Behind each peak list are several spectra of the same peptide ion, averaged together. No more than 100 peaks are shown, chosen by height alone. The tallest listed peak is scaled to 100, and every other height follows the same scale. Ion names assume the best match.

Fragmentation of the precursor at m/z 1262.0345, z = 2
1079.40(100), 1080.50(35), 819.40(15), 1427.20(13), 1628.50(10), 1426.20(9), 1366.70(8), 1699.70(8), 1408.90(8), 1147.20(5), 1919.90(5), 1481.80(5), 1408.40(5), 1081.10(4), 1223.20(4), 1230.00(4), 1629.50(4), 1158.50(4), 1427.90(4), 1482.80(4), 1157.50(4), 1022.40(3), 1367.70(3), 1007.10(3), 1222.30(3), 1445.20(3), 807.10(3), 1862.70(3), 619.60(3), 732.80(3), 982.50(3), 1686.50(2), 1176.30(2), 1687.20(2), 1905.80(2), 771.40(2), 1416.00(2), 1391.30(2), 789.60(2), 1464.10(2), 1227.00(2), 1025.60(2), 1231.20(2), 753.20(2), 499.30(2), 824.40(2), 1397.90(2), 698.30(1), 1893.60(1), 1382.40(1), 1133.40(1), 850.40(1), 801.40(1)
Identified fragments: y7 = 819.40, y8 +Y = 982.50, y9 +P = 1079.40, y11 +TW = 1366.70, y12 +D = 1481.80, y13 +M(ox) = 1628.50, y14 +A = 1699.70, y15 +Y = 1862.70, y16 +G = 1919.90, y20^2 = 1147.20, b8 = 824.40, b11 +AM(ox)D = 1157.50, b8-NH3 = 807.10, b15-H2O = 1686.50, y9 iso1 = 1080.50, y11 iso1 = 1367.70, y12 iso1 = 1482.80, y13 iso1 = 1629.50
Peptide call: TEDNGSGYAM(ox)DTWPYSLEEVSR (confident)
Elemental formula: C107H155N27O42S
Calculated mass: 2522.0544 Da
Share of listed intensity explained: 68%
Protein: 3-isopropylmalate dehydrogenase (leu1, P18869)
Organism: Schizosaccharomyces pombe

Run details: The biological material was derived from Schizosaccharomyces pombe. Precursor fragmentation: CID. Expect fragment mass errors of up to 0.5 m/z.